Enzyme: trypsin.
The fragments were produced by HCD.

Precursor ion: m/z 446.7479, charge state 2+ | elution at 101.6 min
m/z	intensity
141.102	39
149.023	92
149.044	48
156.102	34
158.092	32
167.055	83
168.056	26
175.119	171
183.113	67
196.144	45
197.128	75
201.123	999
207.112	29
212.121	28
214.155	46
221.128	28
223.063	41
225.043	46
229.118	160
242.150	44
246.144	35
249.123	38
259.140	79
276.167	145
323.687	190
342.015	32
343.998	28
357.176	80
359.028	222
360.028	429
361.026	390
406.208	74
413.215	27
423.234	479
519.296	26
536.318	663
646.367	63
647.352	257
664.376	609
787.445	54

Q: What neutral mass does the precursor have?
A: Mass (neutral) 891.481 Da, computed as (m/z − 1.00728) × 2.

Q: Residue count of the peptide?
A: Number of residues: 7.

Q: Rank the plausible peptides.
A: DLQIFTR
ID confidence: 99%

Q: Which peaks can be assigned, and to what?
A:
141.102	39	?
149.023	92	?
149.044	48	?
156.102	34	?
158.092	32	y1-NH3
167.055	83	?
168.056	26	?
175.119	171	y1
183.113	67	?
196.144	45	?
197.128	75	?
201.123	999	a2
207.112	29	?
212.121	28	?
214.155	46	int(LQ-CO)
221.128	28	int(FT-CO)
223.063	41	?
225.043	46	?
229.118	160	b2
242.150	44	int(LQ)
246.144	35	?
249.123	38	int(FT)
259.140	79	y2-NH3
276.167	145	y2
323.687	190	y5-H2O^2
342.015	32	?
343.998	28	?
357.176	80	b3
359.028	222	?
360.028	429	?
361.026	390	?
406.208	74	y3-NH3
413.215	27	?
423.234	479	y3
519.296	26	y4-NH3
536.318	663	y4
646.367	63	y5-H2O
647.352	257	y5-NH3
664.376	609	y5
787.445	54	?